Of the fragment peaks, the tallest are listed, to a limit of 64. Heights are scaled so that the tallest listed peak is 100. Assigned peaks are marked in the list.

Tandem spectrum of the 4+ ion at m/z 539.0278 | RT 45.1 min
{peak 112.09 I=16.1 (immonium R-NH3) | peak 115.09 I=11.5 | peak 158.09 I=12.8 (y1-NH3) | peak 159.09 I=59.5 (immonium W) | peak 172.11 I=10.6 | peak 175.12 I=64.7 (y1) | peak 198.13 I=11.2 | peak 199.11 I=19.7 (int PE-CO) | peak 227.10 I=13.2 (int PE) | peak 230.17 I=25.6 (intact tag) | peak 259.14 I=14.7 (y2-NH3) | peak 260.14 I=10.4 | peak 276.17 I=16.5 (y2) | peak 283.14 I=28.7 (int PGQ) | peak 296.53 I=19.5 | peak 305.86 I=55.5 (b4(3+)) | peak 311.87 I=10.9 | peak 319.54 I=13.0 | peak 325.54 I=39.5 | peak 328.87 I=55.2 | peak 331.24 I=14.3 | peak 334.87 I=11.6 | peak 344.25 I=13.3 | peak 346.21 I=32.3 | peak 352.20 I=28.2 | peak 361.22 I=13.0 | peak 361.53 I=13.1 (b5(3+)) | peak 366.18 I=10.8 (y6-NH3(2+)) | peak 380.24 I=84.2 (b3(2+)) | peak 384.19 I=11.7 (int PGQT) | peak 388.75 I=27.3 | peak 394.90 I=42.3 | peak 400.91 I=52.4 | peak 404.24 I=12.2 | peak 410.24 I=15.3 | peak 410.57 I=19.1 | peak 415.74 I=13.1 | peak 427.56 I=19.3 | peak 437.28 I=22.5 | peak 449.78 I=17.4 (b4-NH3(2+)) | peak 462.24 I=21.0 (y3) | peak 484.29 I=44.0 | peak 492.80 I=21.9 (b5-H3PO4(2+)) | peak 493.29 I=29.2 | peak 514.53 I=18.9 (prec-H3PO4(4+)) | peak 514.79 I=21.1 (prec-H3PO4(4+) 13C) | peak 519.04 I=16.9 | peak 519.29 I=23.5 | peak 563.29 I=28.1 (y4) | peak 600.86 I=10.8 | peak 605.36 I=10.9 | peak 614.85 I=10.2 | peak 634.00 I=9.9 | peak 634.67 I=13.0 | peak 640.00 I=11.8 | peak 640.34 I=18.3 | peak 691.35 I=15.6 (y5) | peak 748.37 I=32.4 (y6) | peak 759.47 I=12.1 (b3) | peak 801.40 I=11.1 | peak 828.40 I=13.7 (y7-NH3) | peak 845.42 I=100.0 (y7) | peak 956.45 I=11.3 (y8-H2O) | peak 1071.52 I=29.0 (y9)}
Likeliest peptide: (+229.16)-K(+229.16)GDRS(+79.97)PEPGQTWTR, 99%
Modifications: a TMT 6/10/11-plex tag on the N-terminus, a TMT 6/10/11-plex tag on K1 and phosphorylation on S5 | Mass error: -0.5 ppm | Cleavages seen: 10 of 13 | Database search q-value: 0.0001 | From protein: Neuroblast differentiation-associated protein AHNAK (AHNAK, Q09666) | Location: 89-102 | Protein's organism: Homo sapiens | Precursor neutral mass: 2152.082 Da | Stretches of unproven order: K1-D3, P6-E7

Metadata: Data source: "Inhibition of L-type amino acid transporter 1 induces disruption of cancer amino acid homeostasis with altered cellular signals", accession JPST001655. Species sampled: Homo sapiens. Protease used: trypsin. Which instrument? Q Exactive.